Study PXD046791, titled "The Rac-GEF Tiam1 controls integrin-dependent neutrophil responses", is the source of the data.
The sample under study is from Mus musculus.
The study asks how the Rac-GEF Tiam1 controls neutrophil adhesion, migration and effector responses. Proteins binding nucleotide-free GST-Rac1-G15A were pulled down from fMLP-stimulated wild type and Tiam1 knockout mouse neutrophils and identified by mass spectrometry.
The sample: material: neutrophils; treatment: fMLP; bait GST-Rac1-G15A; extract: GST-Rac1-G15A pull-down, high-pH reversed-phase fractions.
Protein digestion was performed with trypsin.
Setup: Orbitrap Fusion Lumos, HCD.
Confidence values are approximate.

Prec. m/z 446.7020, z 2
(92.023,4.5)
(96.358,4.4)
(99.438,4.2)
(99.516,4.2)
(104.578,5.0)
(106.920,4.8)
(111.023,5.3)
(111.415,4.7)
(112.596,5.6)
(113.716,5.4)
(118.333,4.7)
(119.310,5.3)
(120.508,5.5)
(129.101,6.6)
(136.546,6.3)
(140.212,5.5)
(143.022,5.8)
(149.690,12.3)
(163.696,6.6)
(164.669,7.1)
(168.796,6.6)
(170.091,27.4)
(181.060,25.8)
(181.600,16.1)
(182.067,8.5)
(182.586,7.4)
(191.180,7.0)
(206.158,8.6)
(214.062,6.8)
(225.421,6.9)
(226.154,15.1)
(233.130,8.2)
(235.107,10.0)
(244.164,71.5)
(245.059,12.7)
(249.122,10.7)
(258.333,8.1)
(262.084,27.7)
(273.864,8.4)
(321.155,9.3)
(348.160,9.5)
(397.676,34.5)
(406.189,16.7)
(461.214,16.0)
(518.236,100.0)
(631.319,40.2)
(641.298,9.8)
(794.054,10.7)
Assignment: NM[Oxidation]LGGC[Carbamidomethyl]PK [99%]
PTMs: oxidation on M2 and carbamidomethylation on C6
Molecular formula: C35H61N11O12S2
Theoretical neutral mass: 891.3943 Da
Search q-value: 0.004
Source protein: Glutathione S-transferase class-mu 26 kDa isozyme (P08515)
Location: 80-87
Protein's organism: Schistosoma japonicum
Neutral mass: 891.389 Da
Ion assignments: y1-H2O = 129.101, y2-H2O = 226.154, y2 = 244.164, b2-NH3 = 245.059, b2 = 262.084, y4 = 461.214, y5 = 518.236, y6 = 631.319